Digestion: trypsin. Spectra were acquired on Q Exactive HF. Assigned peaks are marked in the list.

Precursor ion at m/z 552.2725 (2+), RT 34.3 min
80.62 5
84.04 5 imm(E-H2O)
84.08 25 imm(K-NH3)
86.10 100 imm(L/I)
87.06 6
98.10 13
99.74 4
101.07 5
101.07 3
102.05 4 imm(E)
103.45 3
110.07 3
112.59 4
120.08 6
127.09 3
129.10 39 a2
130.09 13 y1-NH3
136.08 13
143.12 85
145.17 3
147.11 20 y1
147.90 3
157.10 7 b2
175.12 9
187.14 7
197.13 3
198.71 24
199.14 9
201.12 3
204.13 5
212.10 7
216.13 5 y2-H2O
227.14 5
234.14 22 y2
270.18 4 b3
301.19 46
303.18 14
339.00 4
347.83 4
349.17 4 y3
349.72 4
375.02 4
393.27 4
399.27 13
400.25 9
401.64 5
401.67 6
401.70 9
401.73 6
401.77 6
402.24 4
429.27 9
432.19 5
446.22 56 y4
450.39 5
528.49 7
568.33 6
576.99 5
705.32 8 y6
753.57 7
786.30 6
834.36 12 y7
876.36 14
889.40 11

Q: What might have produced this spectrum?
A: GVIEC[Carbamidomethyl]VPDSK
Estimated probability: 99%

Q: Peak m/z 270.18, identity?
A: It is b3 at m/z 270.18: the first 3 residues (GVI), charge 1+.

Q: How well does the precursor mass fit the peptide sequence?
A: We calculate m/z 552.2737, so the error is -2.2 ppm.

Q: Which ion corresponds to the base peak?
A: At m/z 86.10 the ion is imm(L/I), which denotes the immonium ion of leucine or isoleucine.

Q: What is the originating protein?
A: 1-phosphatidylinositol 4-kinase (A0A5K4ER66), residues 2778 to 2787 (shared; other genes: 1).